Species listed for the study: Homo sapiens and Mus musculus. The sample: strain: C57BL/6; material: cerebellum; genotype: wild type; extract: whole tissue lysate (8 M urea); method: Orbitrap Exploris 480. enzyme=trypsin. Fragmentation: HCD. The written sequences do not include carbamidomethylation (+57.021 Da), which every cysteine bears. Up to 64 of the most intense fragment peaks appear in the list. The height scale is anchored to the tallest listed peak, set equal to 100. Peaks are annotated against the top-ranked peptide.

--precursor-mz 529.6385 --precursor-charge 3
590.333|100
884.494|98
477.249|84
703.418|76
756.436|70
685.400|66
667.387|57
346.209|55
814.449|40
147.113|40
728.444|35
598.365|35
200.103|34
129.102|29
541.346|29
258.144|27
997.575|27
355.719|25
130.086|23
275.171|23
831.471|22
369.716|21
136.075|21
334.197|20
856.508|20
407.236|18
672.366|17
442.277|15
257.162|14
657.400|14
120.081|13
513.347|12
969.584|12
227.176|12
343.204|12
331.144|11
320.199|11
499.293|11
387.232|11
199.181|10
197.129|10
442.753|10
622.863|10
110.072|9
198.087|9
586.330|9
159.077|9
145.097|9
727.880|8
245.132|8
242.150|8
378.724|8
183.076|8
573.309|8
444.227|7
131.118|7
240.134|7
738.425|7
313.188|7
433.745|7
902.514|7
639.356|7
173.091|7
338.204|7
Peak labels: y(1)-H2O 129.10 | y(1)-NH3 130.09 | int TA-CO 145.10 | y(1) 147.11 | int SA 159.08 | int TA 173.09 | int LL-CO 199.18 | int AQ 200.10 | int LL 227.18 | int QL 242.15 | int LM 245.13 | y(2)-H2O 257.16 | y(2)-NH3 258.14 | y(2) 275.17 | int AQL 313.19 | int MAQ 331.14 | b(7)-H2O²⁺ 334.20 | b(7)²⁺ 343.20 | y(3) 346.21 | b(8)-H2O²⁺ 369.72 | b(8)²⁺ 378.72 | b(9)-H2O²⁺ 433.75 | b(4) 442.28 | b(9)²⁺ 442.75 | int LMAQ 444.23 | y(4) 477.25 | b(10)²⁺ 499.29 | a(5) 513.35 | b(5) 541.35 | y(5)-NH3 573.31 | y(5) 590.33 | b(6) 598.37 | a(7) 657.40 | b(7)-H2O 667.39 | b(7) 685.40 | y(6) 703.42 | a(8) 728.44 | b(8)-H2O 738.43 | b(8) 756.44 | y(7)-NH3 814.45 | y(7) 831.47 | b(9) 884.49 | y(8) 902.51 | a(10) 969.58 | b(10) 997.58
Peptide call: IRTAVGSAQLLMAQK, 99%
PTMs: none
Theoretical neutral mass: 1585.8974 Da
Precursor mass error: -2.3 ppm
Matched intensity: 85%
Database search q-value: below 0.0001
Order taken from the database: I1-A4